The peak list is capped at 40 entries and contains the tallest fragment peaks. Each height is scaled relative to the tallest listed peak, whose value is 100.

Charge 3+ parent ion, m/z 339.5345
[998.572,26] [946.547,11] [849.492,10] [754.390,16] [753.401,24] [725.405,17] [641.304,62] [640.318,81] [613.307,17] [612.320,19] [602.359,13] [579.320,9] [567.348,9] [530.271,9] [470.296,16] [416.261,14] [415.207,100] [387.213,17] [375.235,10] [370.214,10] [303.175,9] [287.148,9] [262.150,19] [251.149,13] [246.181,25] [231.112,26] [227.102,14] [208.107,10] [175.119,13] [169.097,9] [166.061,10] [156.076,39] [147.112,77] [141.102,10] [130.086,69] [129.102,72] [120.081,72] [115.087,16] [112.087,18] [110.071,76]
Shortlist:
#1 QFRPEIVK (confidence 90%)
PTMs: none | Calculated monoisotopic mass: 1015.5815 Da | Precursor mass error: +0.2 ppm | Bond coverage: 2 of 7 | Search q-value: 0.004 | Protein: NADH dehydrogenase [ubiquinone] flavoprotein 1, mitochondrial (DASC09_044290, A0AAV5QQS4) | Neutral mass: 1015.582 Da
Matched peaks: immonium R-NH3 at 112.087, immonium F at 120.081, y1-H2O at 129.102, y1-NH3 at 130.086, y1 at 147.112, b3-NH3++ at 208.107, internal-PE at 227.102, y2 at 246.181, b3-NH3 at 415.207, y4-H2O at 470.296, internal-FRPE at 530.271, y5-H2O at 567.348, b5-H2O at 640.318, b5-NH3 at 641.304, b6-H2O at 753.401, b6-NH3 at 754.390

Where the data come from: Derived from Saccharomycopsis capsularis. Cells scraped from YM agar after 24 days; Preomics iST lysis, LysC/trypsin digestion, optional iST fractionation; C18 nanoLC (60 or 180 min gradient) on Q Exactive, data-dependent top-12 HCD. Sample details: strain: NRRL Y-17639; genotype: tRNA-Leu(CAG) deletion; material: cells; treatment: sporulation condition; medium: YM agar; time: 24 days at 25 °C. Enzyme used for proteolysis: trypsin. MS used: Q Exactive. The software merged each recognised isotope cluster into one peak at charge 1.